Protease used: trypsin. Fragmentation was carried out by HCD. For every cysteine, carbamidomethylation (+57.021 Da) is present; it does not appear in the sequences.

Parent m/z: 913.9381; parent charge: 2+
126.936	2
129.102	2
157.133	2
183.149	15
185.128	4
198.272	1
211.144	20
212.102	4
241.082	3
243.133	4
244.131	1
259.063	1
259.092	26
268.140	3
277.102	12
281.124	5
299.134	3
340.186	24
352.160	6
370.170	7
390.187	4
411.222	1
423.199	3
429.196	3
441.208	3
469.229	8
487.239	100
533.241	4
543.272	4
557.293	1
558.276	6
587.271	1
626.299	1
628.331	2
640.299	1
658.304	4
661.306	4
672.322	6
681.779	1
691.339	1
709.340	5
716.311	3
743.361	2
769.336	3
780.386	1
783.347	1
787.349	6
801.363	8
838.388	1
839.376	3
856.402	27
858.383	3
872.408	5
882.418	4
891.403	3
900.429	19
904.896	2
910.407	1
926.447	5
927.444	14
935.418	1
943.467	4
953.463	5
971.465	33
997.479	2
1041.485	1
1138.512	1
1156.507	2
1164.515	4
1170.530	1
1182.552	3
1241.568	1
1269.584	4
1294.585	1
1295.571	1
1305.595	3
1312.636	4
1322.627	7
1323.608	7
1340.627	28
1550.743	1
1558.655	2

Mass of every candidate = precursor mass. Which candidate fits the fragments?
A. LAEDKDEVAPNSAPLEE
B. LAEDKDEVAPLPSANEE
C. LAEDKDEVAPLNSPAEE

Answer: A
The b and y ions that match come to 16 for A, 11 for B and 11 for C.

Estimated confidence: very strong
Annotation: {"277.102": "y2 +EE", "390.187": "y3 +L", "487.239": "y4 +P", "558.276": "y5 +A", "856.402": "y8 +PNS", "927.444": "y9 +A", "185.128": "b2 +LA", "429.196": "b4 +ED", "557.293": "b5 +K", "672.322": "b6 +D", "801.363": "b7 +E", "900.429": "b8 +V", "971.465": "b9 +A", "1182.552": "b11 +PN", "1269.584": "b12 +S", "1340.627": "b13 +A", "259.092": "y2-H2O", "469.229": "y4-H2O", "838.388": "y8-H2O", "839.376": "y8-NH3", "910.407": "y9-NH3", "1138.512": "y11-NH3", "783.347": "b7-H2O", "882.418": "b8-H2O", "953.463": "b9-H2O", "626.299": "b12-H2O++", "1322.627": "b13-H2O", "1323.608": "b13-NH3", "157.133": "a2", "943.467": "a9", "1312.636": "a13", "183.149": "int(PL-CO)", "211.144": "int(PL)", "212.102": "int(PN)", "243.133": "int(LE)", "281.124": "int(PNS-H2O)", "299.134": "int(PNS)", "340.186": "int(PLE)", "370.170": "int(APNS)", "411.222": "int(APLE)"}